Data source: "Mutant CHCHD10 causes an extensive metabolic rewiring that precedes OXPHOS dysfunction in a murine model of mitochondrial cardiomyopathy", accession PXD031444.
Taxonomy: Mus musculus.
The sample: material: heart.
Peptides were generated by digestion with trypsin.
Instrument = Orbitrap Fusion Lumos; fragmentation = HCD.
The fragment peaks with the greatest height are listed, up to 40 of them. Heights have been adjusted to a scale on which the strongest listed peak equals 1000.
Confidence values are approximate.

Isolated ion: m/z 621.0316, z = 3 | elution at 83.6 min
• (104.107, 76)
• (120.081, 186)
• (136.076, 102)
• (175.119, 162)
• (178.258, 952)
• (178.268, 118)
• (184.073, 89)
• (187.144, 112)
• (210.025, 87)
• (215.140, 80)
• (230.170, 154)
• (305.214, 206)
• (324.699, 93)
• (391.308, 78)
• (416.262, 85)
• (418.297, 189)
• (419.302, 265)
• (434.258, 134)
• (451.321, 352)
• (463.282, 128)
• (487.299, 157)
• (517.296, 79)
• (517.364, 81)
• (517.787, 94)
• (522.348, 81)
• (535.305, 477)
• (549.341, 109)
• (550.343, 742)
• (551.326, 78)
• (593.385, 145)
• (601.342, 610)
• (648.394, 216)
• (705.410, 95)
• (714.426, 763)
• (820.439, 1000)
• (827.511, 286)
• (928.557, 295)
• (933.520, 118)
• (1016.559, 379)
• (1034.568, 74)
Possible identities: {"[TMTpro]-ETIGDLTILNAQLR": "99%"}
Mods: a TMTpro tag on the N-terminus | Molecular formula: C75[13C]7H142N20[15N]2O26 | Intensity explained: 56% | Bonds covered: 12 of 13 | From protein: Contactin-2 (Cntn2, Q61330) | Location: 569-582 | Protein's organism: Mus musculus | Observed mass: 1860.073 Da
Peaks accounted for:
175.12	y1
187.14	internal TI-CO
215.14	internal TI
305.21	tag ion
416.26	y3
434.26	b1
487.30	y4
517.30	b2-H2O
535.31	b2
601.34	y5
648.39	b3
705.41	b4
714.43	y6
820.44	b5
827.51	y7
928.56	y8
933.52	b6
1016.56	b7-H2O
1034.57	b7